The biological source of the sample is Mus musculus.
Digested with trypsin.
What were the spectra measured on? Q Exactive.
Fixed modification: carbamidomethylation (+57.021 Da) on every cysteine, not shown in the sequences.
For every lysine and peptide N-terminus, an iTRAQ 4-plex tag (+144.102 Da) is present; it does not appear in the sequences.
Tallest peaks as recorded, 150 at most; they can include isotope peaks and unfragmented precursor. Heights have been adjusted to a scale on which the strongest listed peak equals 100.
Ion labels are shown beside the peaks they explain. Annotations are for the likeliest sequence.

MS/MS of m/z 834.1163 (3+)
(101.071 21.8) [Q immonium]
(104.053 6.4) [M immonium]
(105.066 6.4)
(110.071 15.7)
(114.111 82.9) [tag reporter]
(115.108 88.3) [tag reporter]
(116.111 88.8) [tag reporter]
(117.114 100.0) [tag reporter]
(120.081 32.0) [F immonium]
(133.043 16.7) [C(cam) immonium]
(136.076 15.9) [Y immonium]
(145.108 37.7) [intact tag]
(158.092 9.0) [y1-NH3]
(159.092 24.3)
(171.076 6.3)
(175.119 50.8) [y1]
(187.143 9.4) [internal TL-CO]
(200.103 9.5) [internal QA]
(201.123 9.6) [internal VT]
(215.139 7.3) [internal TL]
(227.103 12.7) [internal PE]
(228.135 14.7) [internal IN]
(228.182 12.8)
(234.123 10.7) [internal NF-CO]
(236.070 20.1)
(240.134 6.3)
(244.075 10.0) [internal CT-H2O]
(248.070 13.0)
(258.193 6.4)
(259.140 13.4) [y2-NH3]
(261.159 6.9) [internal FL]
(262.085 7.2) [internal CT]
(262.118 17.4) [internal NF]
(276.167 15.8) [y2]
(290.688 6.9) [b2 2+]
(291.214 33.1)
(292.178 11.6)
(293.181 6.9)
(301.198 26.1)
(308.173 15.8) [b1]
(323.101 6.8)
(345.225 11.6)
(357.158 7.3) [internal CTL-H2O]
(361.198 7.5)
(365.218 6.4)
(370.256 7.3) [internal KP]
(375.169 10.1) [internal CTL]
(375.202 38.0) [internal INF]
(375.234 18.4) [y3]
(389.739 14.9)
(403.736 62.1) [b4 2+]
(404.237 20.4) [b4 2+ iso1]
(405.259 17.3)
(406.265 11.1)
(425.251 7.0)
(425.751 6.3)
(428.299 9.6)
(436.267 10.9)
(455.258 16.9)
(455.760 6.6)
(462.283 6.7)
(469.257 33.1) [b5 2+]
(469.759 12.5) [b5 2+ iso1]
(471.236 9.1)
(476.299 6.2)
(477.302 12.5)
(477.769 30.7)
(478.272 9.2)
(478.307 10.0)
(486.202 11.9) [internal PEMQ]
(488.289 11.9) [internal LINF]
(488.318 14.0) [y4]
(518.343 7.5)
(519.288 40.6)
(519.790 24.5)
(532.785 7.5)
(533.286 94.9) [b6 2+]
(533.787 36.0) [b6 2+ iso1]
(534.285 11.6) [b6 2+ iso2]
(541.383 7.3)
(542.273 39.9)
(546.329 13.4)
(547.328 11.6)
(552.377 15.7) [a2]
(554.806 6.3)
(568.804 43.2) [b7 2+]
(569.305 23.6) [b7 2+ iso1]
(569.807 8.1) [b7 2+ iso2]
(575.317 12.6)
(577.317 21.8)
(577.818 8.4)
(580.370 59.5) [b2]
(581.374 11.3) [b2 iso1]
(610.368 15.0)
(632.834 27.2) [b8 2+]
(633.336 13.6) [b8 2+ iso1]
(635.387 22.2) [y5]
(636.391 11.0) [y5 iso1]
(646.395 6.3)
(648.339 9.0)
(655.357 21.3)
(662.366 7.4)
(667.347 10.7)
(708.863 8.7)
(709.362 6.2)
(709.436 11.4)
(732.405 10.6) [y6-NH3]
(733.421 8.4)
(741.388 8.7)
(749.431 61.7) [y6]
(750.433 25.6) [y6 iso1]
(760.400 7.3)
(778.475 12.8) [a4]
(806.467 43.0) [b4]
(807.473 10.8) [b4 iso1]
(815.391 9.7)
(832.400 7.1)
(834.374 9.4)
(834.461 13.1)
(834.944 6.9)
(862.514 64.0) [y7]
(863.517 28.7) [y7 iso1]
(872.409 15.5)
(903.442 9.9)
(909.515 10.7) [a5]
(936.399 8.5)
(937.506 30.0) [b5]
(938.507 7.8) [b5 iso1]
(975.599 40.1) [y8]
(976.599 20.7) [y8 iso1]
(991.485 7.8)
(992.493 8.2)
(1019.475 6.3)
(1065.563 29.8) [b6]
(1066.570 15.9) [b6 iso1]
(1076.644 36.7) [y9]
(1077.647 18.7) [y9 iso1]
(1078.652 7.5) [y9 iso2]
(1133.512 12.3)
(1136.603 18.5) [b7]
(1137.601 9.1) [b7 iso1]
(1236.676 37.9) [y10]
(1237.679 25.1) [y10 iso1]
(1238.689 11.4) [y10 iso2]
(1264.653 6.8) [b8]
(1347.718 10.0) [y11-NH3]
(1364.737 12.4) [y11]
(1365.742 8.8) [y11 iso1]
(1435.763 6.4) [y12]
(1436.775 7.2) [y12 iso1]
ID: YKPEMQAQCTLINFLVTR
Assignment confidence: 99%
Alternatives: none found
PTMs: only the fixed ones
Error: +2.0 ppm
Share of listed intensity explained: 70%
Bond coverage: 16 of 17
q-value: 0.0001
Specificity: one end was not made by the enzyme